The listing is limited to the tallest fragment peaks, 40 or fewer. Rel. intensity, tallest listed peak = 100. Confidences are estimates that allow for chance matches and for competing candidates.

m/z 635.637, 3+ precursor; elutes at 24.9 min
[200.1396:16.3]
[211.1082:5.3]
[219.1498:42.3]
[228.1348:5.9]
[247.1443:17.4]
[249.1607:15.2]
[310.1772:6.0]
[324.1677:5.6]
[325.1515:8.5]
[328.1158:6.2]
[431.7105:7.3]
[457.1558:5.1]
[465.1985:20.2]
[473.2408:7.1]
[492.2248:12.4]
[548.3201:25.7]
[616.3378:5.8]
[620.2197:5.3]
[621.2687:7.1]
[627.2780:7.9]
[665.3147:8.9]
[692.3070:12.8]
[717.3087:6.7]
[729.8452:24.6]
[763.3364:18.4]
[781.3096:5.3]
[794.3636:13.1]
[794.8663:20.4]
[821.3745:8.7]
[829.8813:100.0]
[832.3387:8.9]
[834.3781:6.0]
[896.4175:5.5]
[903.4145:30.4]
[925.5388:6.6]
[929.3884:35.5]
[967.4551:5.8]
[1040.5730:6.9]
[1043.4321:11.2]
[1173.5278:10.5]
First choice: VFAEERPNQAAAEAMDR (almost certain, 99%)
Modified residues: none
Molecular formula: C79H125N25O28S
Calculated monoisotopic mass: 1903.8847 Da
Explained intensity: 58%
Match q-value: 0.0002
Protein's organism: Galleria mellonella
Measured neutral mass: 1903.889 Da
Residues the ladder does not order: P7-Q9, A14-R17
Peak annotations:
* 219.1498 = a2
* 247.1443 = b2
* 492.2248 = y4
* 621.2687 = y5
* 665.3147 = y12(2+)
* 692.3070 = y6
* 729.8452 = y13(2+)
* 763.3364 = y7
* 794.3636 = y14(2+)
* 794.8663 = y14(2+)+i
* 821.3745 = y15-17(2+)
* 829.8813 = y15(2+)
* 834.3781 = y8
* 903.4145 = y16(2+)
* 1173.5278 = y11
Likely co-fragmented peptide: QVDPDDEYYK (2+), giving b2 228.1348, y2 310.1772, y3 473.2408, y5 717.3087, y6 832.3387, y7 929.3884

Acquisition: Sample origin: Galleria mellonella. The sample: material: saliva; time: larva; medium: beeswax. The digestion used trypsin. The data come from Q Exactive HF.